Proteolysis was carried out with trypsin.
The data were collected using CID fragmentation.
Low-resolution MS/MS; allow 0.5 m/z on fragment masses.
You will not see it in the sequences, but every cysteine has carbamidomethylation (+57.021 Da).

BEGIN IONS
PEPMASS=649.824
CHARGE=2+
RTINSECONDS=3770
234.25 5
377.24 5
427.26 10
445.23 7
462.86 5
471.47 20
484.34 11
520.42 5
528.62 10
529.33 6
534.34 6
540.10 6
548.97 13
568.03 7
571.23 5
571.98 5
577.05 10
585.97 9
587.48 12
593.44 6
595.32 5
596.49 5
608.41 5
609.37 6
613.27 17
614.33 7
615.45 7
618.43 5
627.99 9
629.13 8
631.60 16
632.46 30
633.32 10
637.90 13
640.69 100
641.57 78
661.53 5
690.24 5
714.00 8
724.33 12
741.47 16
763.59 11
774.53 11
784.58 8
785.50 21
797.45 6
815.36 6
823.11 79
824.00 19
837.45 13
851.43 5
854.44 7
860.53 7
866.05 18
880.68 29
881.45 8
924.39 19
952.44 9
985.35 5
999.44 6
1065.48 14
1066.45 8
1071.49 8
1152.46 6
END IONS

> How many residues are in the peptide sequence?
11 residues.

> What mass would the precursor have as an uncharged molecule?
Subtract 1.00728 from the m/z and multiply the result by 2: 1297.633 Da.

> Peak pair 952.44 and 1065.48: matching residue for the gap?
The two peaks differ by 113.04; this matches leucine or isoleucine (L/I), residue mass 113.08.

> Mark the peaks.
234.25 y2, 484.34 y4, 613.27 y5, 741.47 y6, 854.44 y7, 471.47 y8(2+), 445.23 b4, 815.36 b7, 952.44 b8, 1065.48 b9, 1152.46 b10, 577.05 b10(2+), 595.32 y5-18, 724.33 y6-17, 837.45 y7-17, 427.26 b4-18, 540.10 b5-18, 797.45 b7-18, 924.39 a8 or y8-17, 640.69 precursor-18(2+), 614.33 y5 isotope, 1066.45 b9 isotope

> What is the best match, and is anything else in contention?
[Gln->pyro-Glu]-QMDSLKEHLSK - almost certain, 99%

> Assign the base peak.
The ion precursor-18(2+) gives the peak at m/z 640.69; it corresponds to the whole peptide after loss of water.

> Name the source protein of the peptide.
2-oxoisovalerate dehydrogenase subunit alpha (A0A8W8HNG8), residues 409 to 419 (other genes whose proteins hold it: 2).

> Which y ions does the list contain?
y2, y4, y5, y6, y7 and y8.

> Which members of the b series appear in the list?
b4, b7, b8, b9 and b10.